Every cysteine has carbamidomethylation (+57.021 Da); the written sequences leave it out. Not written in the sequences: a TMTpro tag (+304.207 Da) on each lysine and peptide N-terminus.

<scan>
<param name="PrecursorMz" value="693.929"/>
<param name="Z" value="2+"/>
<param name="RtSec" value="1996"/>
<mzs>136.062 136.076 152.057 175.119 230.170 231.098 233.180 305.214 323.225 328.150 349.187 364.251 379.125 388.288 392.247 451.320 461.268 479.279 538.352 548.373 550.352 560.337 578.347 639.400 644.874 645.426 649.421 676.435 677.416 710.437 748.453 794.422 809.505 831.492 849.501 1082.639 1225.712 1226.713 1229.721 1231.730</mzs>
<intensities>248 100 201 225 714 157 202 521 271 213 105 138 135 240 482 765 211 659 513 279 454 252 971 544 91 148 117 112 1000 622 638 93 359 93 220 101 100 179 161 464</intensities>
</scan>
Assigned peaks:
y1 +K 451.32
y2 +S 538.35
y3 +T 639.40
y4 +A 710.44
y5 +V 809.51
b1 +S 392.25
b2 +S 479.28
b3 +V 578.35
b4 +V 677.42
b5 +A 748.45
b6 +T 849.50
b2-18 461.27
b3-18 560.34
b6-18 831.49
a1 364.25
a3 550.35
a4 649.42
whole tag 305.21
What it could be:
* SSVVATSK (confidence 0.99)
Modifications: only the fixed ones
Molecular formula: C48[13C]14H109N11[15N]4O19
Calculated monoisotopic mass: 1385.8375 Da
Share of listed intensity explained: 65%
Cleavages seen: 7 of 7
Protein: Pinin (Pnn, O35691)
Residues: 114-121
Termini: one end was not made by the enzyme

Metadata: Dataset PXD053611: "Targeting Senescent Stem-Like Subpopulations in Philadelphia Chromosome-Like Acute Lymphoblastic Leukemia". Sample from Mus musculus. The sample: run type: fraction series; material: leukemia cells from xenograft; health: CRLF2-rearranged Ph-like B-cell acute lymphoblastic leukemia; treatment: ruxolitinib in vivo; extract: TiO2 phosphopeptide enrichment; mixed channels: ruxolitinib 0, 3, 7, 28, 56 days in two xenograft models; fraction: 16. Proteolysis: trypsin. Measured on Q Exactive HF (HCD).